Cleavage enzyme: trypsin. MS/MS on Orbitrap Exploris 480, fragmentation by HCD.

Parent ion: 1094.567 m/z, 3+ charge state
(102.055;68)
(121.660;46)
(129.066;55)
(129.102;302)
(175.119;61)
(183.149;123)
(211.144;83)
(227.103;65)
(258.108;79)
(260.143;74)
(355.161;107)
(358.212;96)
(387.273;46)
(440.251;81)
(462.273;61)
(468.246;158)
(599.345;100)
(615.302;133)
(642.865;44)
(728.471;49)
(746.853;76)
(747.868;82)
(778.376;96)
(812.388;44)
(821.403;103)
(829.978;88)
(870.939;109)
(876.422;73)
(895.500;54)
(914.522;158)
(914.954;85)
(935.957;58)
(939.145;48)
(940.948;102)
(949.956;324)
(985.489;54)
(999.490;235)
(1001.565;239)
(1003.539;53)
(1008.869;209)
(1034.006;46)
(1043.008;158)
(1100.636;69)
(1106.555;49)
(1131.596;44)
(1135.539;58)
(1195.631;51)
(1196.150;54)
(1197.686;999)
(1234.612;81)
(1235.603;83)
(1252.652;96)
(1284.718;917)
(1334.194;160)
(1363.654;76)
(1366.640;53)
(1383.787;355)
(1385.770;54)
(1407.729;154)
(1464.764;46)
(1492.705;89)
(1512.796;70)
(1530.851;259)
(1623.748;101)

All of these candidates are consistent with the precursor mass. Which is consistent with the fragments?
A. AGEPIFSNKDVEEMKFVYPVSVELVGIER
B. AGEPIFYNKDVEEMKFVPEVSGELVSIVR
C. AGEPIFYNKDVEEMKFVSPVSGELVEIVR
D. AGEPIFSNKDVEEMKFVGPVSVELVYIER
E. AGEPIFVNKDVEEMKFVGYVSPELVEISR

Option C: AGEPIFYNKDVEEMKFVSPVSGELVEIVR. Count the b and y ions that match: 15 for A, 29 for B, 35 for C, 9 for D and 9 for E.

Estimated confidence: secure
Labelled peaks: 102.055 imm E, 129.066 b2, 175.119 y1, 183.149 internal PI-CO, 211.144 internal PI, 227.103 internal EP, 258.108 b3, 260.143 internal MK, 355.161 b4, 358.212 internal PIF, 387.273 y3, 440.251 a5, 462.273 internal KFVS, 468.246 b5, 599.345 y11++, 642.865 y12++, 728.471 y6, 746.853 b13++, 778.376 b7, 829.978 y15++, 876.422 b15++, 895.500 y16++, 914.522 y8, 940.948 b16-H2O++, 949.956 b16++, 999.490 b17++, 1001.565 y9, 1008.869 y26+++, 1034.006 b18-H2O++, 1043.008 b18++, 1100.636 y10, 1131.596 y20++, 1135.539 b10, 1195.631 y21++, 1197.686 y11, 1234.612 b11, 1252.652 y22++, 1284.718 y12, 1334.194 y23++, 1363.654 b12, 1383.787 y13, 1407.729 y24++, 1492.705 b13, 1512.796 y26++, 1530.851 y14, 1623.748 b14